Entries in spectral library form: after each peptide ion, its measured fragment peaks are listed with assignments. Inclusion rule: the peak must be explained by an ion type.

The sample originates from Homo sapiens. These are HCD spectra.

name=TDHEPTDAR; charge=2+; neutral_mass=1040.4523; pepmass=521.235
|| mass || int || assignment ||
|| 110.072 || 188 || imm H ||
|| 158.093 || 24 || y1-NH3 ||
|| 175.120 || 78 || y1 ||
|| 217.083 || 25 || b2 ||
|| 229.131 || 33 || y2-NH3 ||
|| 239.115 || 62 || internal-HE-CO ||
|| 246.157 || 967 || y2 ||
|| 249.099 || 91 || internal-HE-H2O ||
|| 253.095 || 49 || internal-DH ||
|| 267.110 || 240 || internal-HE ||
|| 336.132 || 140 || b3-H2O ||
|| 354.142 || 335 || b3 ||
|| 382.137 || 37 || internal-DHE ||
|| 413.198 || 292 || y7²⁺ ||
|| 455.190 || 80 || a4 ||
|| 465.174 || 85 || b4-H2O ||
|| 470.711 || 36 || y8²⁺ ||
|| 483.186 || 319 || b4 ||
|| 512.230 || 91 || prec-H2O²⁺ ||
|| 542.260 || 27 || y5-NH3 ||
|| 559.286 || 1000 || y5 ||
|| 580.239 || 87 || b5 ||
|| 670.318 || 58 || y6-H2O ||
|| 688.328 || 294 || y6 ||
|| 778.305 || 38 || b7-H2O ||
|| 796.313 || 110 || b7 ||
|| 825.388 || 61 || y7 ||
END
ID confidence: 99%

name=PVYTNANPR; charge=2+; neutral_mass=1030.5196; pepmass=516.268
|| mass || int || assignment ||
|| 136.076 || 106 || imm Y ||
|| 158.092 || 22 || y1-NH3 ||
|| 169.134 || 728 || a2 ||
|| 175.120 || 62 || y1 ||
|| 197.129 || 365 || b2 ||
|| 255.144 || 36 || y2-NH3 ||
|| 272.172 || 131 || y2 ||
|| 360.191 || 38 || b3 ||
|| 457.250 || 43 || y4 ||
|| 571.295 || 175 || y5 ||
|| 672.346 || 398 || y6 ||
|| 835.409 || 1000 || y7 ||
|| 934.478 || 162 || y8 ||
END
ID confidence: 99%

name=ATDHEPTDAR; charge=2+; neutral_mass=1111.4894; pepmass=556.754
|| mass || int || assignment ||
|| 110.072 || 93 || imm H ||
|| 145.098 || 31 || a2 ||
|| 155.082 || 27 || b2-H2O ||
|| 175.120 || 80 || y1 ||
|| 225.099 || 34 || internal-DH-CO ||
|| 229.130 || 29 || y2-NH3 ||
|| 246.157 || 1000 || y2 ||
|| 249.099 || 25 || internal-HE-H2O ||
|| 253.094 || 76 || internal-DH ||
|| 267.110 || 88 || internal-HE ||
|| 354.141 || 29 || internal-TDH ||
|| 364.126 || 24 || internal-DHE-H2O ||
|| 382.137 || 86 || internal-DHE ||
|| 397.185 || 145 || a4 ||
|| 407.168 || 32 || b4-H2O ||
|| 413.198 || 181 || y7²⁺ ||
|| 425.179 || 165 || b4 ||
|| 461.706 || 28 || y8-H2O²⁺ ||
|| 470.712 || 106 || y8²⁺ ||
|| 512.230 || 25 || y9-H2O²⁺ ||
|| 521.235 || 79 || y9²⁺ ||
|| 526.228 || 133 || a5 ||
|| 536.211 || 70 || b5-H2O ||
|| 542.262 || 30 || y5-NH3 ||
|| 547.749 || 123 || prec-H2O²⁺ ||
|| 554.223 || 403 || b5 ||
|| 559.286 || 749 || y5 ||
|| 670.317 || 39 || y6-H2O ||
|| 688.329 || 261 || y6 ||
|| 825.391 || 78 || y7 ||
|| 849.336 || 38 || b8-H2O ||
|| 867.353 || 197 || b8 ||
|| 940.417 || 60 || y8 ||
END
ID confidence: 99%

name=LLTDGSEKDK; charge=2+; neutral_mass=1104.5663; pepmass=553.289
|| mass || int || assignment ||
|| 129.103 || 92 || y1-H2O ||
|| 147.114 || 22 || y1 ||
|| 187.145 || 18 || internal-LT-CO ||
|| 199.181 || 600 || a2 ||
|| 215.140 || 19 || internal-LT ||
|| 217.083 || 23 || internal-TD ||
|| 227.176 || 296 || b2 ||
|| 262.143 || 19 || y2 ||
|| 328.224 || 32 || b3 ||
|| 372.223 || 18 || y3-H2O ||
|| 390.236 || 88 || y3 ||
|| 431.202 || 75 || y8-H2O²⁺ ||
|| 440.208 || 228 || y8²⁺ ||
|| 487.741 || 57 || y9-H2O²⁺ ||
|| 496.750 || 89 || y9²⁺ ||
|| 544.286 || 91 || prec-H2O²⁺ ||
|| 663.332 || 294 || y6 ||
|| 778.356 || 243 || y7 ||
|| 861.400 || 125 || y8-H2O ||
|| 879.407 || 1000 || y8 ||
|| 992.491 || 150 || y9 ||
END
ID confidence: 99%